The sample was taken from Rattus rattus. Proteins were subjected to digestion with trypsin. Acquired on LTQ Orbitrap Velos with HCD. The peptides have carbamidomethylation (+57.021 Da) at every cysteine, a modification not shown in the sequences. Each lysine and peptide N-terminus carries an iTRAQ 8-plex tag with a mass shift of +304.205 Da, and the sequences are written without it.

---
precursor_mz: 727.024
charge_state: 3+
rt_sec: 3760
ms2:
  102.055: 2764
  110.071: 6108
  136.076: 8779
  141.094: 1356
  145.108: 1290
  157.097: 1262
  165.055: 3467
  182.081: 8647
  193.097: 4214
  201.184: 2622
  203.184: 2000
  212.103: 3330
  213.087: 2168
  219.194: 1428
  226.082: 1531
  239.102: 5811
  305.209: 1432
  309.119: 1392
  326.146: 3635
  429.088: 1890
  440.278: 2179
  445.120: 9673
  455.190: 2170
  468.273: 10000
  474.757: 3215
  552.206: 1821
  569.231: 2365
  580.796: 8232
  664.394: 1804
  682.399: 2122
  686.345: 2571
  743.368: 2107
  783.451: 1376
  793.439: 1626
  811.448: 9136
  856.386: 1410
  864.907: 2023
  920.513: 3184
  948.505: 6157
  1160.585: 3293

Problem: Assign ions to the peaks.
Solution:
182.081 y1
239.102 y2
856.386 y15++
468.273 b1
682.399 b3
811.448 b4
948.505 b5
474.757 b5++
1160.585 b7
580.796 b7++
686.345 b9++
743.368 b10++
864.907 b12++
664.394 b3-H2O
793.439 b4-H2O
440.278 a1
783.451 a4
920.513 a5
157.097 VG internal
212.103 PN internal
213.087 PD internal
326.146 PNN internal
455.190 PNNE internal
569.231 PNNEN internal
102.055 E immonium
110.071 H immonium
136.076 Y immonium
305.209 cleaved tag

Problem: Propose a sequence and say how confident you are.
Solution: YLTEHPDPNNENIVGY (prob. 99%)

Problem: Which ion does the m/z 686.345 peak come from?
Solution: The peak at m/z 686.345 is the ion b9++, which here means the first 9 residues (YLTEHPDPN), charge 2+.

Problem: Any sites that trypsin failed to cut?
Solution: Missed sites: 0.

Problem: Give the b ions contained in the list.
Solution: b1, b3, b4, b5, b7, b9, b10 and b12.

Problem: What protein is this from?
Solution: Pre-mRNA-processing-splicing factor 8 (Prpf8, G3V6H2, Rattus norvegicus), residues 1113 to 1128.